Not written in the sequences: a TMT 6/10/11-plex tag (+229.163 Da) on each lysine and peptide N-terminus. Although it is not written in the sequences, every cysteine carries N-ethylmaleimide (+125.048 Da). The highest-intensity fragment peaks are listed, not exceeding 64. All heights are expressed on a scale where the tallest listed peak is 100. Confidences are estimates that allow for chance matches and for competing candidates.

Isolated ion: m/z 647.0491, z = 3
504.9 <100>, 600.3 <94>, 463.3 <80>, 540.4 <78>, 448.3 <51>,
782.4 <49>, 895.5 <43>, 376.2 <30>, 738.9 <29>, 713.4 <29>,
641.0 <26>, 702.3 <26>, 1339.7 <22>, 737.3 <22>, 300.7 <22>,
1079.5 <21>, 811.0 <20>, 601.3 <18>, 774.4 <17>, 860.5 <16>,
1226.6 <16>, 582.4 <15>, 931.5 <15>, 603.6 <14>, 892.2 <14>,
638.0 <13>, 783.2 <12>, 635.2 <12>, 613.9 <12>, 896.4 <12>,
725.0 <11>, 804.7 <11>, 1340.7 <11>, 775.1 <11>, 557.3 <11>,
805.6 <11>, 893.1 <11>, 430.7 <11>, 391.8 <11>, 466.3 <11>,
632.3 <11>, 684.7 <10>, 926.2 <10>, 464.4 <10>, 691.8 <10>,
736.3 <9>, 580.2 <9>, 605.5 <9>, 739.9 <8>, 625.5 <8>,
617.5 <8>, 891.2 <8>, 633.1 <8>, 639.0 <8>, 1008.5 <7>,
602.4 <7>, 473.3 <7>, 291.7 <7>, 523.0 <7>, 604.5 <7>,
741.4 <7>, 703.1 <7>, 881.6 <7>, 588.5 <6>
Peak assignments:
300.7,y3^2+
376.2,y1
430.7,y5^2+
448.3,b5^2+
463.3,y2
464.4,y2 13C
466.3,y6^2+
504.9,b6^2+
523.0,y7^2+
540.4,b7^2+
557.3,b2
600.3,y3
601.3,y3 13C
613.9,b8^2+
641.0,parent-18^3+
691.8,y10^2+
713.4,y4
738.9,b10^2+
741.4,y11^2+
782.4,b4 or b11^2+
860.5,y5
895.5,b5
896.4,b5 13C
931.5,y6
1008.5,b6
1079.5,b7
1226.6,b8
1339.7,b9
1340.7,b9 13C
Putative IDs:
  CVPQIIAFLHSK (secure)
Modified residues: only the fixed ones | Intensity explained: 69% | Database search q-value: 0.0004 | Protein match: E3 UFM1-protein ligase 1 (Ufl1, Q8CCJ3) | Protein positions: 707-718 | Taxon: Mus musculus | Precursor neutral mass: 1938.125 Da | Residues the ladder does not order: P3-I5

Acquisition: The biological source of the sample is Mus musculus. Proteins were proteolysed with trypsin. Acquisition: CID on LTQ Orbitrap Velos. Low-resolution MS/MS; allow 0.5 m/z on fragment masses.